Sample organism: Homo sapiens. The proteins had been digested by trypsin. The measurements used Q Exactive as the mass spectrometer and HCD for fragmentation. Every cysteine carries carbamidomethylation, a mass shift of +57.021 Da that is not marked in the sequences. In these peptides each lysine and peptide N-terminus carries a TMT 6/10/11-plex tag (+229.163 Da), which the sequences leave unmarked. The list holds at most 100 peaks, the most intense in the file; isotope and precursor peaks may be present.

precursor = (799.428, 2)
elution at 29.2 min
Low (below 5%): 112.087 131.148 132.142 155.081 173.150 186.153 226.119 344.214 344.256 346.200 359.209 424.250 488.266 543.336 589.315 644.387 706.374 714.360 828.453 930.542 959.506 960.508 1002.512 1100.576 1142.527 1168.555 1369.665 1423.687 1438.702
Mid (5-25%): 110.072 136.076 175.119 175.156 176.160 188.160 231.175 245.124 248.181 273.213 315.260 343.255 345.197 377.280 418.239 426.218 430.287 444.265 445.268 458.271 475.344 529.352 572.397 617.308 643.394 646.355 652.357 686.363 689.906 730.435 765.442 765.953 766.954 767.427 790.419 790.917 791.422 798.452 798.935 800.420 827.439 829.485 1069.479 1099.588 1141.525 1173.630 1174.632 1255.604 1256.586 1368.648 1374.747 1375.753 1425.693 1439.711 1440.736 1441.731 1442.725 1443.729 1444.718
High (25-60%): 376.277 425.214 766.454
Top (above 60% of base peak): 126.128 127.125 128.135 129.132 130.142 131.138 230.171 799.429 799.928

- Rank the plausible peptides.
  * LSVNSVTAGDYSR - 99%

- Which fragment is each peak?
  112.087 [Imm-R-17] | 126.128 [tag reporter] | 127.125 [tag reporter] | 128.135 [tag reporter] | 129.132 [tag reporter] | 130.142 [tag reporter] | 131.138 [tag reporter] | 131.148 [tag reporter] | 132.142 [tag reporter isotope] | 136.076 [Imm-Y] | 175.119 [y(1)] | 230.171 [intact tag] | 231.175 [intact tag isotope] | 245.124 [y(2)-17] | 315.260 [a(1)] | 343.255 [b(1)] | 344.256 [b(1) isotope] | 425.214 [y(3)] | 426.218 [y(3) isotope] | 430.287 [b(2)] | 529.352 [b(3)] | 643.394 [b(4)] | 730.435 [b(5)] | 790.419 [precursor-18^2] | 790.917 [precursor-17^2] | 791.422 [precursor-17^2 isotope] | 829.485 [b(6)] | 930.542 [b(7)] | 1069.479 [y(10)] | 1168.555 [y(11)] | 1173.630 [b(10)] | 1174.632 [b(10) isotope] | 1255.604 [y(12)]

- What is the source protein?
  Translin (TSN, Q15631), residues 154 to 166.

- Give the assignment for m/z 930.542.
  m/z 930.542 is assigned as b(7), that is, the first 7 residues (LSVNSVT), charge 1+.

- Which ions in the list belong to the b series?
  b1, b2, b3, b4, b5, b6, b7 and b10.

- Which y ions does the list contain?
  y1, y3, y10, y11 and y12.